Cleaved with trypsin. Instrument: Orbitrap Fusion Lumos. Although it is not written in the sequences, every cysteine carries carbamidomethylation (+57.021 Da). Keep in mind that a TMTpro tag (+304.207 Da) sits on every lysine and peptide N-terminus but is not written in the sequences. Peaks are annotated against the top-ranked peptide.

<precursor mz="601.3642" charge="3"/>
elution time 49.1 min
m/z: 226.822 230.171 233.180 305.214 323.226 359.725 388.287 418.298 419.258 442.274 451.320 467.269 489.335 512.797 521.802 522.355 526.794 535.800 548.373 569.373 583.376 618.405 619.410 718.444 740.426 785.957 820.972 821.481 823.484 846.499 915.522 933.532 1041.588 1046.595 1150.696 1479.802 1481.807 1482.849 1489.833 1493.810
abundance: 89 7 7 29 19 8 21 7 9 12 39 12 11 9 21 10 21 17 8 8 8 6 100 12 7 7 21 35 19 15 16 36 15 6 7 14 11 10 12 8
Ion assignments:
mz,ion
451.32,y1
522.36,y2
619.41,y3
418.30,b1
489.34,b2
718.44,b4
846.50,b5
933.53,b6
535.80,b7(2+)
915.52,b6-18
526.79,b7-18(2+)
305.21,intact tag
Proposed peptides:
  LATQQSHIPAK | 99%
Modified residues: only the fixed ones; Theoretical neutral mass: 1801.0707 Da; Precursor error: +0.0 ppm; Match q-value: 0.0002; Neutral mass: 1801.071 Da